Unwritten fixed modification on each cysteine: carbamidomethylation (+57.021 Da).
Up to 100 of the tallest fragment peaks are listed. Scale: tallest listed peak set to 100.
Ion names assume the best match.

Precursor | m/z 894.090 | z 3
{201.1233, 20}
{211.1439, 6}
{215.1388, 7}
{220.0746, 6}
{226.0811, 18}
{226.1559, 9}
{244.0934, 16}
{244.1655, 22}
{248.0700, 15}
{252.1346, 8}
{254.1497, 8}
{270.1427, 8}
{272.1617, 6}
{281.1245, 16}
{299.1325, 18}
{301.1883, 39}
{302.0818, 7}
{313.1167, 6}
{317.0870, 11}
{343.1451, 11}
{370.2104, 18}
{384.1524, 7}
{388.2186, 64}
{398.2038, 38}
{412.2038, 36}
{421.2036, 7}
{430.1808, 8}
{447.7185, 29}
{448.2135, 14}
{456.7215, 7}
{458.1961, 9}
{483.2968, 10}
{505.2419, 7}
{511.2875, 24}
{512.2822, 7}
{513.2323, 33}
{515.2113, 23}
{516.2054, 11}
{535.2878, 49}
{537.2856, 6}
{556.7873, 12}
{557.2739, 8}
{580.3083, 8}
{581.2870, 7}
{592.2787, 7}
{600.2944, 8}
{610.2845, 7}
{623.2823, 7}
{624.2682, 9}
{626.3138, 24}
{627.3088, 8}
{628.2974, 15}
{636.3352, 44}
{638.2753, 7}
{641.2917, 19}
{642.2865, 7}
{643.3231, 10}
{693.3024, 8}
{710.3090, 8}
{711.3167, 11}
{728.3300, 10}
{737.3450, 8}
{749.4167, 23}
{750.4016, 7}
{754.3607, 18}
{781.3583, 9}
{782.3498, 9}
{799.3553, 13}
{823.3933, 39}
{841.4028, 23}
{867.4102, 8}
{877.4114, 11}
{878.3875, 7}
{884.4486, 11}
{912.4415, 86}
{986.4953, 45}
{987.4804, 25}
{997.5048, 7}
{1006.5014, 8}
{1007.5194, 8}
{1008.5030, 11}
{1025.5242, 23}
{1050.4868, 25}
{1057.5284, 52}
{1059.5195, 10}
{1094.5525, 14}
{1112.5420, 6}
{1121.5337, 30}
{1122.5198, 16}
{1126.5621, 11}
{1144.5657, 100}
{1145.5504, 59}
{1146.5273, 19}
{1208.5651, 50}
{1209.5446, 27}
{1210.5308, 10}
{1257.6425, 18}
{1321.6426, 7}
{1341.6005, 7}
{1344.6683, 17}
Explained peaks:
244.1655  y2
301.1883  y3
388.2186  y4
535.2878  y5
636.3352  y6
749.4167  y7
1050.4868  y10
1121.5337  y11
1208.5651  y12
1321.6426  y13
211.1439  b2
511.2875  b5
626.3138  b6
841.4028  b8
912.4415  b9
1025.5242  b10
226.1559  y2-18
370.2104  y4-18
986.4953  y10-64
1057.5284  y11-64
1144.5657  y12-64
1257.6425  y13-64
737.3450  b7-17
823.3933  b8-18
1007.5194  b10-18
1008.5030  b10-17
1094.5525  b11-18
1341.6005  b13-18
884.4486  a9
226.0811  int(AD[Dehydrated]G)
254.1497  int(SAL-18)
272.1617  int(SAL)
281.1245  int(PSN-18)
299.1325  int(PSN)
302.0818  int(D[Dehydrated]GM[Oxidation])
313.1167  int(SAD[Dehydrated]G)
398.2038  int(PSNV)
513.2323  int(PSNVD)
641.2917  int(PSNVDQ)
First choice: LPSNVDQSALSCSLSAD[Dehydrated]GM[Oxidation]LTFSGPK
Estimated probability: 0.85
Not ruled out: n/a
Modifications: dehydration on D17 and oxidation on M19
Formula: C113H182N30O41S2
Theoretical neutral mass: 2679.2520 Da
Intensity explained: 59%
Bonds covered: 16 of 25
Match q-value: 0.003
Protein: Alpha-crystallin A chain (Cryaa, P24622)
Observed mass: 2679.248 Da
Residues whose order the peaks leave open: L1-P2, S3-V5, Q7-S8, S11-S13, D17-M19, P25-K26

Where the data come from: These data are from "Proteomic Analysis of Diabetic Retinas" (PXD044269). Taxon: Mus musculus. Sample conditions: strain: C57BL/6J; material: retina; extract: global proteome (no glycan enrichment). Digested with trypsin. Setup: LTQ Orbitrap Velos, HCD.